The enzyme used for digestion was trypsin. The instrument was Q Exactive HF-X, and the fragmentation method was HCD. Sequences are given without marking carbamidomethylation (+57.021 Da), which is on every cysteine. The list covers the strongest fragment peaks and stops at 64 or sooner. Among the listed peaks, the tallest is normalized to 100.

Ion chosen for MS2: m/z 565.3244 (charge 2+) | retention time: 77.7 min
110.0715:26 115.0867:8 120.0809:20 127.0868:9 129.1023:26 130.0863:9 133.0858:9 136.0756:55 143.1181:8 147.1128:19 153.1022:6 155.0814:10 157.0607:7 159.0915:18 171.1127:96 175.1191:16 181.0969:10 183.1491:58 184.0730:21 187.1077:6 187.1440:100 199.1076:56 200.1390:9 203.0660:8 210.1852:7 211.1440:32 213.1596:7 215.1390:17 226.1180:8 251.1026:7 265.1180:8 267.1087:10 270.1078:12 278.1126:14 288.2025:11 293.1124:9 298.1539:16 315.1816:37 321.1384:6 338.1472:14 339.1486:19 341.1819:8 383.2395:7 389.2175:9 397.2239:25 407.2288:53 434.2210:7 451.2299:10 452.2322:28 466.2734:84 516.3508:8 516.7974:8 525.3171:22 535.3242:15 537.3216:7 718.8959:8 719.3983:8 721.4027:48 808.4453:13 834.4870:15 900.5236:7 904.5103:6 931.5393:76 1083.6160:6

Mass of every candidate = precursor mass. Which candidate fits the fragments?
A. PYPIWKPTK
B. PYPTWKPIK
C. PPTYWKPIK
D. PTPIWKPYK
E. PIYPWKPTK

Choice D (PTPIWKPYK).

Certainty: near certain, 99%
Matched peaks:
129.1023: y1-H2O
130.0863: y1-NH3
136.0756: immonium Y
147.1128: y1
159.0915: immonium W
171.1127: a2
181.0969: b2-H2O
183.1491: internal PI-CO
199.1076: b2
211.1440: internal PI
315.1816: internal WK
389.2175: y3-H2O
397.2239: internal PIW
407.2288: y3
466.2734: y7 2+
516.7974: y8 2+
525.3171: internal PIWK
535.3242: y4
721.4027: y5
834.4870: y6
931.5393: y7